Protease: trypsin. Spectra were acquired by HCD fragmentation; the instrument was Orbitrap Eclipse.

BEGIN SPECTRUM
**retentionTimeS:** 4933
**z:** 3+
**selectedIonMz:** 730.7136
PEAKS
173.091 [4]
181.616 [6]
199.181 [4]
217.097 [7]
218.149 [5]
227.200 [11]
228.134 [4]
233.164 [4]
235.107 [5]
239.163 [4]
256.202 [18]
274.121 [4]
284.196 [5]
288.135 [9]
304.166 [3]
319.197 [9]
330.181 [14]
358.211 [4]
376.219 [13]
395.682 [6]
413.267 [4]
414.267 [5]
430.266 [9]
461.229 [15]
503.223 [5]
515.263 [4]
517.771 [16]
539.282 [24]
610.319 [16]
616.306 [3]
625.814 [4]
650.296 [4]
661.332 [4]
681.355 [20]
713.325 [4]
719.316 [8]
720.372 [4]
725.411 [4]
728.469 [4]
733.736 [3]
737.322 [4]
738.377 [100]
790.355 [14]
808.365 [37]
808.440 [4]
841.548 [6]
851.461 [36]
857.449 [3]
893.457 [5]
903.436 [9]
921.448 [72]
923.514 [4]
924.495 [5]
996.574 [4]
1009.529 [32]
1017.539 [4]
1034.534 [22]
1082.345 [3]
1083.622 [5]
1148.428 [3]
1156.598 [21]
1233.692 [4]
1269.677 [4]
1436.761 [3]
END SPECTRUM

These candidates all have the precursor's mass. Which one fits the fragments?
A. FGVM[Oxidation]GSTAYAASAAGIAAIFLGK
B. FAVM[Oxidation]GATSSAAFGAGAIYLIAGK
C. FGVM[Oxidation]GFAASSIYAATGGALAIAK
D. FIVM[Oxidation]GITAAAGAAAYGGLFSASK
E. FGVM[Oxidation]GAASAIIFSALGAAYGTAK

Candidate E. b and y ions with a match: 1 for A, 0 for B, 2 for C, 1 for D and 17 for E.

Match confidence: almost certain
Peaks accounted for: int. TA at 173.091, int. FS-H2O at 217.097, y2+ at 218.149, int. FS at 235.107, b3+ at 304.166, y3+ at 319.197, y4-H2O+ at 358.211, y4+ at 376.219, b6-CH4SO+ at 515.263, y5+ at 539.282, y6+ at 610.319, b7+ at 650.296, y7+ at 681.355, b8-H2O+ at 719.316, y8-H2O+ at 720.372, b8+ at 737.322, y8+ at 738.377, b9-H2O+ at 790.355, b9+ at 808.365, y9+ at 851.461, b10-CH4SO+ at 857.449, a10+ at 893.457, b10-H2O+ at 903.436, b10+ at 921.448, y11+ at 1009.529, b11+ at 1034.534, y12+ at 1156.598, y13+ at 1269.677